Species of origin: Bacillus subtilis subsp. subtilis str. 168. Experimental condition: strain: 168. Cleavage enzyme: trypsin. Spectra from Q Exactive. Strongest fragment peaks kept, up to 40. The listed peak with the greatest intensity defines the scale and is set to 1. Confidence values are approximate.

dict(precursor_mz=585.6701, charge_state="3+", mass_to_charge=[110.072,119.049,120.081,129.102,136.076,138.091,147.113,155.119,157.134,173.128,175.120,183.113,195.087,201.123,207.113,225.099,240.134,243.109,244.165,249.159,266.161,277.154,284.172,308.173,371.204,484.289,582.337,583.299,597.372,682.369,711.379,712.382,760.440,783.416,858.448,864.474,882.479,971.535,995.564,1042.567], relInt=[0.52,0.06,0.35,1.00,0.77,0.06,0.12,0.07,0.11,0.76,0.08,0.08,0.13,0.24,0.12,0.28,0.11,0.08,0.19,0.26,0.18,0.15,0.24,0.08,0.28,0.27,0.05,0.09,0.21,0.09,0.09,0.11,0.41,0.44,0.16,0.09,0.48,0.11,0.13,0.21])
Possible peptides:
1) SIIGHGFAVIYLISHK, 99%
Modifications: none | Theoretical neutral mass: 1753.9879 Da | Mass error: +0.3 ppm | Matched intensity: 82% | Source protein: DNA polymerase III PolC-type (polC, P13267) | Organism: Bacillus subtilis
Fragment ions: y1 = 147.113, y2 = 284.172, y3 = 371.204, y4 = 484.289, y5 = 597.372, y6 = 760.440, b2 = 201.123, b7 = 712.382, b8 = 783.416, b9 = 882.479, b10 = 995.564, y1-H2O = 129.102, y2-H2O = 266.161, b2-H2O = 183.113, b9-H2O = 864.474, a2 = 173.128, GH internal = 195.087, SH internal = 225.099, IY-CO internal = 249.159, IY internal = 277.154, IGH internal = 308.173, immonium H = 110.072, immonium F = 120.081, immonium Y = 136.076